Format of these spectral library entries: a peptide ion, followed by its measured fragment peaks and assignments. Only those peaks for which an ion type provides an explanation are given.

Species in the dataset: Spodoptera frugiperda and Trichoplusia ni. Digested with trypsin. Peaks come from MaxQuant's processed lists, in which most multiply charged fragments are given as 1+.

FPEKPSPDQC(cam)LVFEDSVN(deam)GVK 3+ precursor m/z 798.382
120.081 19 F immonium
129.103 6 y(1)-H2O
130.086 2 y(1)-NH3
133.043 4 C(cam) immonium
147.113 4 y(1)
167.080 3 PS-H2O internal
185.092 3 PS internal
217.132 4 a(2)
227.102 6 PE internal
245.129 5 b(2)
246.178 3 y(2)
277.117 4 FE internal
303.203 25 y(3)
341.147 11 PDQ internal
355.198 4 PEK internal
418.229 45 y(4)
502.271 4 b(4)
517.299 4 y(5)
525.234 4 PSPDQ internal
585.245 3 b(10)-NH3²⁺
604.336 19 y(6)
650.313 5 b(11)²⁺
686.354 6 b(6)
719.354 26 y(7)
848.410 27 y(8)
898.431 5 b(8)
995.466 100 y(9)
1026.487 11 b(9)
1094.537 50 y(10)
1186.523 15 b(10)
1207.620 6 y(11)
1367.643 5 y(12)
1398.672 5 b(12)
Chance of being right: 0.99

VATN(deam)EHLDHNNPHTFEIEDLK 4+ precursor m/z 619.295
129.102 17 y(1)-H2O
130.086 6 y(1)-NH3
143.118 48 a(2)
147.113 30 y(1)
171.113 38 b(2)
251.151 4 HL internal
260.197 74 y(2)
375.226 6 y(3)
605.814 5 y(10)-H2O²⁺
854.904 13 y(14)²⁺
893.464 12 y(7)
911.442 6 y(15)²⁺
979.973 6 y(16)²⁺
994.511 37 y(8)
1228.623 29 y(10)
1593.766 27 y(13)
1690.785 9 y(14)-H2O
1958.941 21 y(16)
2087.980 26 y(17)
2203.012 35 y(18)
2287.043 17 y(19)-NH3
2304.054 100 y(19)
2357.075 48 y(20)-H2O
2375.093 75 y(20)
Chance of being right: 0.95

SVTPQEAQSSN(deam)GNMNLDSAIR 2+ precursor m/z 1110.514
159.113 11 a(2)
175.119 6 y(1)
187.108 14 b(2)
198.124 5 PQ-CO internal
226.119 38 PQ internal
258.108 3 QE internal
270.148 3 b(3)-H2O
288.206 3 y(2)
327.164 3 TPQ internal
329.145 4 QEA internal
355.161 35 PQE internal
359.241 4 y(3)
426.199 12 PQEA internal
446.270 36 y(4)
554.257 9 PQEAQ internal
561.300 16 y(5)
674.380 4 y(6)
788.429 5 y(7)
919.461 10 y(8)
958.441 14 y(18)-NH3²⁺
1090.535 54 y(10)
1205.561 18 y(11)
1292.598 24 y(12)
1379.625 100 y(13)
1490.665 15 y(14)-NH3
1507.680 40 y(14)
1578.724 57 y(15)
1690.749 3 y(16)-NH3
1707.753 31 y(16)
1932.871 61 y(18)
Chance of being right: 0.99

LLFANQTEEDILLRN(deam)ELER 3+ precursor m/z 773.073
120.080 17 F immonium
175.119 5 y(1)
199.181 32 a(2)
227.175 23 b(2)
546.292 26 y(4)
661.322 5 y(5)
765.395 5 y(12)²⁺
871.438 15 y(14)-NH3²⁺
928.455 5 y(15)-NH3²⁺
1156.675 14 y(9)
1630.836 38 y(13)
1872.931 52 y(15)
1943.973 70 y(16)
2091.044 100 y(17)
Chance of being right: 0.95